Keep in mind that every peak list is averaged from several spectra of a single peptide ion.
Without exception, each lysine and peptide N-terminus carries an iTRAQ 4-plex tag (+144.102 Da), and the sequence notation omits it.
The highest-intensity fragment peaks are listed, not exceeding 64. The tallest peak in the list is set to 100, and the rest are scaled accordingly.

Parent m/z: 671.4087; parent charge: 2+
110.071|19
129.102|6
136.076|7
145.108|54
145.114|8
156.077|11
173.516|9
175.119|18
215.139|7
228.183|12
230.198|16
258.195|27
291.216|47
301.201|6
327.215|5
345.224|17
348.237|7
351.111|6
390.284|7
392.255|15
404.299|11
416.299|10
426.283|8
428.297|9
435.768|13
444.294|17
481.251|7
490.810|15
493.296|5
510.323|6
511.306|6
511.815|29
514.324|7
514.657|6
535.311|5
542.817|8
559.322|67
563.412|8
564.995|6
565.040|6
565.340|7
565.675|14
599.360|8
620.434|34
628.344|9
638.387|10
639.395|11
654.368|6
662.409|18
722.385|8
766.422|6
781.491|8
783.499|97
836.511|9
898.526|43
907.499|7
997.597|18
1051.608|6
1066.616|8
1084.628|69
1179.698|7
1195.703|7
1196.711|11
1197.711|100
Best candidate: LSVDYGKK (prob. 0.99)
Mods: only the fixed ones | Formula: C53[13C]9H104N13[15N]3O16 | Backbone bonds with an ion: 7 of 7 | Order not fixed by the main ion series: none
Assigned peaks: {"136.076": "imm. Y", "145.108": "tag ion", "230.198": "a1", "258.195": "b1", "291.216": "y1", "327.215": "b2-18", "345.224": "b2", "392.255": "y4^2", "416.299": "a3", "426.283": "b3-18", "444.294": "b3", "493.296": "internal YGK", "542.817": "y7^2", "559.322": "b4", "563.412": "y2", "620.434": "y3", "662.409": "parent-18^2", "722.385": "b5", "783.499": "y4", "898.526": "y5", "997.597": "y6", "1051.608": "b7", "1066.616": "y7-18", "1084.628": "y7"}

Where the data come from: The sample is from Plasmodium falciparum. Precursors were fragmented using HCD.